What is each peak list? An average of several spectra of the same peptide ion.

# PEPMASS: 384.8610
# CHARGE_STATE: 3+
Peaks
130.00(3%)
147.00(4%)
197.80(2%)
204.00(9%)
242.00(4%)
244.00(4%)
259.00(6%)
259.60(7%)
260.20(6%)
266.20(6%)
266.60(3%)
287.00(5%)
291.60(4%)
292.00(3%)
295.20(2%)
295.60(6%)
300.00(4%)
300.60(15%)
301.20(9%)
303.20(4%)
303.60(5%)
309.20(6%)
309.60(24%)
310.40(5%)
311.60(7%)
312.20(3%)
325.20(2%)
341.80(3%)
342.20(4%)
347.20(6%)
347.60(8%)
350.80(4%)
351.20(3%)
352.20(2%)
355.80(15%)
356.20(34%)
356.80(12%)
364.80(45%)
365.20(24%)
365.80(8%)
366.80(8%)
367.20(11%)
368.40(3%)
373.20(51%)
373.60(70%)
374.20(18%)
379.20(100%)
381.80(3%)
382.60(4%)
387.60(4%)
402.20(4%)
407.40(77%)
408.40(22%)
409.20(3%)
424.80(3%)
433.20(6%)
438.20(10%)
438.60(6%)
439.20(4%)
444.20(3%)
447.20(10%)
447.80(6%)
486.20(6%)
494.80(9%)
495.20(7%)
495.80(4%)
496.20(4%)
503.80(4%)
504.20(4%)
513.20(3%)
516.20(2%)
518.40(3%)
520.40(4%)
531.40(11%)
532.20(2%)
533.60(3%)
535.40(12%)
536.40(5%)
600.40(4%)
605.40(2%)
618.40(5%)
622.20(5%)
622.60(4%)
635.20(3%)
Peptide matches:
* YHTESQFLK - near certain, 99%
Modifications: none; Chemical formula: C53H77N13O16; Share of listed intensity explained: 47%; Order not shown by the fragments: Y1-H2, L8-K9
Peak assignments:
b2 301.20
b5^2 309.60
b6-H2O^2 364.80
b6^2 373.60
p-H2O^3 379.20
b3 402.20
y3 407.40
y3 13C 408.40
b7-H2O^2 438.20
b7^2 447.20
b4 531.40
y4 535.40
y4 13C 536.40
b5 618.40

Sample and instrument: Organism: Danio rerio. Fragment ions were generated by CID. The fragment scans are low resolution (about ±0.5 m/z).